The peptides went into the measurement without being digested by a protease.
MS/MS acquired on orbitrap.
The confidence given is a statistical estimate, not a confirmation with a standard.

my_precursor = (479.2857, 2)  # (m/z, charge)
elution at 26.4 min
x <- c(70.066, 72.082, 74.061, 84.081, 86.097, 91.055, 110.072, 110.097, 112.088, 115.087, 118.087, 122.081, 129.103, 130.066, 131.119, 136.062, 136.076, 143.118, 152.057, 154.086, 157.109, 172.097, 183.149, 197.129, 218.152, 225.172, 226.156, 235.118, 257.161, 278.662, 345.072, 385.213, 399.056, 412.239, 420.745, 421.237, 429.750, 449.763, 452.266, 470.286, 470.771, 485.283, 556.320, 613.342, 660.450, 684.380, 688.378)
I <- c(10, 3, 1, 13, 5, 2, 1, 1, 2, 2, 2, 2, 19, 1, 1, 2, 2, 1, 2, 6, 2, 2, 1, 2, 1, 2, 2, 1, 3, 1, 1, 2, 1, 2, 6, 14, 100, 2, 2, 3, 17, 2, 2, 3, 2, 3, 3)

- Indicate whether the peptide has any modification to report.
  No, nothing to report.

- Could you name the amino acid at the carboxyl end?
  V = valine.

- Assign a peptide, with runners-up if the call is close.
  RLSQAGARV (0.99)

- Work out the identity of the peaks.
  immonium V (72.082); immonium L/I (86.097); immonium R-NH3 (112.088); y1 (118.087); y2-NH3 (257.161); b5++ (278.662); b8++ (420.745); parent-NH3++ (470.771); b4 (485.283); b5 (556.320); b6 (613.342); b7 (684.380); y7 (688.378)

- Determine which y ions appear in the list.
  y1 and y7.

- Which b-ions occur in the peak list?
  b4, b5, b6, b7 and b8.

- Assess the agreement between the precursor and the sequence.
  Against the calculated m/z of 479.2831, the error is +5.5 ppm.